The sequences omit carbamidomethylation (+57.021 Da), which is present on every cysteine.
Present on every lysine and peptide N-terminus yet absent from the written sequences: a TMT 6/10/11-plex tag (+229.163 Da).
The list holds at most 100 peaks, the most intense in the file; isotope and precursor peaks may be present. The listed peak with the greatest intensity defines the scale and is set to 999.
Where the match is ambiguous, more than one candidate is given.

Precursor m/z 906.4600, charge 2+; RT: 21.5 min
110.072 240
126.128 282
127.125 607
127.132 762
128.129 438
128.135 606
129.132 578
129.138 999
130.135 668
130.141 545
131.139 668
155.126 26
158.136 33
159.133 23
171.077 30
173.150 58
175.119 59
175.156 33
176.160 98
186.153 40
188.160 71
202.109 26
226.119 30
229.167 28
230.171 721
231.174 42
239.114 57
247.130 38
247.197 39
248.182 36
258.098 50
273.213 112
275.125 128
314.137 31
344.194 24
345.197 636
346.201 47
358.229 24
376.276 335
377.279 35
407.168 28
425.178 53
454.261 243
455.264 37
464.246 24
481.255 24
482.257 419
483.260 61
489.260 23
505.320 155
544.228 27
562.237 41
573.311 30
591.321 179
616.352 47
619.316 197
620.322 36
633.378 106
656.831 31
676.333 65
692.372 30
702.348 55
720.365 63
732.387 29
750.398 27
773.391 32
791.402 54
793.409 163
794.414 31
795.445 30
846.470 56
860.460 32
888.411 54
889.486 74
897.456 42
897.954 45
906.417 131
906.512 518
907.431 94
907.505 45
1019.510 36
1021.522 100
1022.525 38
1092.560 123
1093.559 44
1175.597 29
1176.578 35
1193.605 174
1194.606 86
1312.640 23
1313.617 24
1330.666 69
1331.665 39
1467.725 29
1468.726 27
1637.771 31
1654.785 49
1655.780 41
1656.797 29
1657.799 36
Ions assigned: 376.276 [y1] | 505.320 [y2] | 633.378 [y3] | 793.409 [y4] | 1021.522 [y6] | 1092.560 [y7] | 1193.605 [y8] | 1330.666 [y9] | 1467.725 [y10] | 345.197 [b1] | 482.257 [b2] | 619.316 [b3] | 720.365 [b4] | 791.402 [b5] | 1019.510 [b7] | 616.352 [y3-17] | 1175.597 [y8-18] | 1176.578 [y8-17] | 656.831 [y9-18^2+] | 464.246 [b2-18] | 702.348 [b4-18] | 773.391 [b5-18] | 888.411 [b6-18] | 454.261 [a2] | 591.321 [a3] | 692.372 [a4] | 897.456 [prec-18^2+] | 239.114 [internal HT] | 247.130 [internal HH-28] | 275.125 [internal HH] | 425.178 [internal HTAD] | 110.072 [imm H] | 230.171 [cleaved tag] | 126.128 [reporter] | 127.125 [reporter] | 127.132 [reporter] | 128.129 [reporter] | 128.135 [reporter] | 129.132 [reporter] | 129.138 [reporter] | 130.135 [reporter] | 130.141 [reporter] | 131.139 [reporter] | 231.174 [cleaved tag iso1] | 346.201 [b1 iso1] | 377.279 [y1 iso1] | 455.264 [a2 iso1] | 483.260 [b2 iso1] | 620.322 [b3 iso1] | 794.414 [y4 iso1] | 897.954 [prec-18^2+ iso1] | 1022.525 [y6 iso1] | 1093.559 [y7 iso1] | 1194.606 [y8 iso1] | 1331.665 [y9 iso1] | 1468.726 [y10 iso1]
Leading candidate: DHHTADLCQEK - confident
Chemical formula: C70[13C]8H124N20[15N]2O25S | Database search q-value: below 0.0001 | From protein: Protein-glutamine gamma-glutamyltransferase 2 (Tgm2, P21981) | Neutral mass: 1810.905 Da

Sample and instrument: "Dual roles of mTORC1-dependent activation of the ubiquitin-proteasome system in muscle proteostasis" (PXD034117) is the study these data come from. Material from Mus musculus was analysed. Recorded for this sample: material: skeletal muscle. The proteins had been digested by trypsin. MS/MS acquired on Q Exactive HF.